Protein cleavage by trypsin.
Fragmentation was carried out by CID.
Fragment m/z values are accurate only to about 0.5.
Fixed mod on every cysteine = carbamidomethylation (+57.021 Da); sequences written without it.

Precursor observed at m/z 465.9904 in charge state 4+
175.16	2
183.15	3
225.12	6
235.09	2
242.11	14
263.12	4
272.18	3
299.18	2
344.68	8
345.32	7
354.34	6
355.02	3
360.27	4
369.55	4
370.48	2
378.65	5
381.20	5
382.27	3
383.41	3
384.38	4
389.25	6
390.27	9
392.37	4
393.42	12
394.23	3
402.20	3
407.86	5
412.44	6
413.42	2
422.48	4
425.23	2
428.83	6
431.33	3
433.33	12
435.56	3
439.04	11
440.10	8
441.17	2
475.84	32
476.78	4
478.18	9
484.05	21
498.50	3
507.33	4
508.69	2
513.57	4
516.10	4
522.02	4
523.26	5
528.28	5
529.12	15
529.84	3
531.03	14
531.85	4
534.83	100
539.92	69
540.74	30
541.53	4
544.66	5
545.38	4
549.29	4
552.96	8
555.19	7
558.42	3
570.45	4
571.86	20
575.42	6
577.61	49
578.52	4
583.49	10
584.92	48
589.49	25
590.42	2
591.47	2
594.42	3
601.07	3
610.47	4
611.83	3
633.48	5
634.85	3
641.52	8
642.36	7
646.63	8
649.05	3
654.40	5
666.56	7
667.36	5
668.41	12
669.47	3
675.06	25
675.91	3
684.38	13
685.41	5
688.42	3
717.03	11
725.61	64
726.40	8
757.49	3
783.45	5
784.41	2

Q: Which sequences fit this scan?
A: IQGLTGNVQFDHYGRR
Estimated confidence: 0.99

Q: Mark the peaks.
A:
539.92,y(8)++
725.61,y(12)++
475.84,y(7)++
589.49,y(9)++
675.06,y(11)++
484.05,y(12)+++
242.11,b(2)
684.38,b(7)
583.49,y(15)+++
646.63,y(10)++
344.68,y(5)++
783.45,b(8)
685.41,b(7) isotope
688.42,y(5)
299.18,b(3)
175.16,y(1)
784.41,b(8) isotope